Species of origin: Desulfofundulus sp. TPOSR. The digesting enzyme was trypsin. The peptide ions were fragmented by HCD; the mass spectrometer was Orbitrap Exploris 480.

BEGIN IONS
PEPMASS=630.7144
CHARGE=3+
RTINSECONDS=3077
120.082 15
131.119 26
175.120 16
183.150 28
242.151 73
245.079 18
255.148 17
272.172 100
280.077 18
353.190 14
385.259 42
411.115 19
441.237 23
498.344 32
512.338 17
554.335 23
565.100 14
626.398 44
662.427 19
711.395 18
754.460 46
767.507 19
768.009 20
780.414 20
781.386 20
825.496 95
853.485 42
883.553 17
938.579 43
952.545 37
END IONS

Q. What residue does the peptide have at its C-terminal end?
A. Arginine, written R.

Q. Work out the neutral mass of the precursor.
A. The neutral mass is 1889.121 Da, from (m/z − 1.00728) × 3.

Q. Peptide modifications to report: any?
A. No.

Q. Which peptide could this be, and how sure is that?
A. LQLAGALEGVIAQQLLPR
Posterior probability: 0.99

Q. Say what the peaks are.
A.
175.120,y1
242.151,b2
255.148,y2-NH3
272.172,y2
385.259,y3
498.344,y4
554.335,b6
626.398,y5
754.460,y6
825.496,y7
853.485,b9
938.579,y8
952.545,b10

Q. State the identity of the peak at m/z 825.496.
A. m/z 825.496 corresponds to y7, i.e. the last 7 residues (AQQLLPR), charge 1+.